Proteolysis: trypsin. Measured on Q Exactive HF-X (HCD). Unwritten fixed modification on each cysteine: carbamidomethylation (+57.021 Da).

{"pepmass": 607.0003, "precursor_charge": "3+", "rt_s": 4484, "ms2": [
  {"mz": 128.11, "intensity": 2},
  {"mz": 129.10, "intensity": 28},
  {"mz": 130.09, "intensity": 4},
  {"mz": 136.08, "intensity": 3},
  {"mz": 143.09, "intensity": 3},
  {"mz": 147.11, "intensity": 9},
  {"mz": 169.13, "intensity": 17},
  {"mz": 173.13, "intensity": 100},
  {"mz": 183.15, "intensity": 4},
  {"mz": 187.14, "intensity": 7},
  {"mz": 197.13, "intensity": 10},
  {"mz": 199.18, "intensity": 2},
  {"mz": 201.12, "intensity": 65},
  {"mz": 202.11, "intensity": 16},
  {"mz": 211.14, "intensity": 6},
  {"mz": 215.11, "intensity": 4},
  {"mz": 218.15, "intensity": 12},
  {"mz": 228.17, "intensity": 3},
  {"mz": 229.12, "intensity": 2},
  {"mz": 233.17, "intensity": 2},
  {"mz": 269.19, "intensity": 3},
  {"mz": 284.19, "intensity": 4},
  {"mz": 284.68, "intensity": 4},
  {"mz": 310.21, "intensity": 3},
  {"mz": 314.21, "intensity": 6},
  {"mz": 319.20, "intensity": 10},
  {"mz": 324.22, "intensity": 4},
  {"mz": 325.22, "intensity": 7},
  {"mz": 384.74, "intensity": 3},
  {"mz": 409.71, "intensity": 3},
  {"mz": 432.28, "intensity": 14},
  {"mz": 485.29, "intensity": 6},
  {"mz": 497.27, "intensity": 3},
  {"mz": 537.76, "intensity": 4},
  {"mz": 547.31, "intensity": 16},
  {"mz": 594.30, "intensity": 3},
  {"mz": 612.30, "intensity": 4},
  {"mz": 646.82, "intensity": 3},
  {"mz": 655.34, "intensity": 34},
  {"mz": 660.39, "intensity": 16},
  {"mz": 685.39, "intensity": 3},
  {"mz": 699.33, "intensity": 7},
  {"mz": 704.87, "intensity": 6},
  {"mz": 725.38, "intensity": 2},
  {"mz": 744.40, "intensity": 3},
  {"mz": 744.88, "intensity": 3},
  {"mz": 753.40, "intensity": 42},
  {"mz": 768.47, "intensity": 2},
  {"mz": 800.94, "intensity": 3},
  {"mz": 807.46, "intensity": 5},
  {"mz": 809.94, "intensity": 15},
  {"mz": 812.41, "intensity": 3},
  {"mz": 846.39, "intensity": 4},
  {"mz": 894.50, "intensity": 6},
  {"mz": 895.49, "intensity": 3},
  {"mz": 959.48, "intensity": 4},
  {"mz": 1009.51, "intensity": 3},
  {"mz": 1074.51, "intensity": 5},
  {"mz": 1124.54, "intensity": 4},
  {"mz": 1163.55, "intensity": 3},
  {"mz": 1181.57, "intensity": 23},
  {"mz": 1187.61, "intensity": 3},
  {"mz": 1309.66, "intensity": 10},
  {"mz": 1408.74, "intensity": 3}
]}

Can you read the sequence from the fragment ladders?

Since the precursor at m/z 607.0003 has charge 3+, its neutral mass is 1817.979 Da.

y ladder, read from the C-terminal end, beginning with water plus a proton (19.018):
y1 147.11: +128.09 = K
y2 218.15: +71.04 = A
y3 319.20: +101.05 = T
y4 432.28: +113.08 = L/I
y5 547.31: +115.03 = D
y6 660.39: +113.08 = L/I
y7 807.46: +147.07 = F
y8 894.50: +87.04 = S
y10 1124.54: +230.04 = perhaps D + D
y11 1181.57: +57.03 = G
y12 1309.66: +128.09 = K
y13 1408.74: +99.08 = V
Intact peptide (MH+) less the final y ion: 410.25 = a gap of unknown composition

b ions, from the N-terminus, starting at a proton (1.007):
b2 201.12: +200.11 = a gap that fits L/I + S, or T + V (order open)
b3 314.21: +113.09 = L/I

Given the precursor mass, the b ion at 314.21 and the y ion at 1408.74 break bonds that are 97.04 apart: P

Putting the steps together: {200.11}LPVKG{230.04}SFLDLTAK. This is not a full sequence. Leu and Ile weigh the same, so both are written L.

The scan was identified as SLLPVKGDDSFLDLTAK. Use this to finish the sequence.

- SL: calculated 200.116, observed 200.11
- DD: calculated 230.054, observed 230.04
Whole peptide: calculated 1817.977 Da, measured 1817.979.

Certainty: 0.99
Interpreted peaks: 129.10 -> y1-H2O; 130.09 -> y1-NH3; 147.11 -> y1; 169.13 -> int PV-CO; 173.13 -> a2; 183.15 -> int LP-CO; 197.13 -> int PV; 201.12 -> b2; 211.14 -> int LP; 218.15 -> y2; 228.17 -> int VK; 229.12 -> int LD; 310.21 -> int LPV; 314.21 -> b3; 319.20 -> y3; 325.22 -> int PVK; 432.28 -> y4; 497.27 -> int PVKGD; 547.31 -> y5; 612.30 -> int PVKGDD; 646.82 -> y12-NH3++; 655.34 -> y12++; 660.39 -> y6; 704.87 -> y13++; 744.40 -> y14-H2O++; 744.88 -> y14-NH3++; 753.40 -> y14++; 800.94 -> y15-H2O++; 807.46 -> y7; 809.94 -> y15++; 894.50 -> y8; 1124.54 -> y10; 1163.55 -> y11-H2O; 1181.57 -> y11; 1309.66 -> y12; 1408.74 -> y13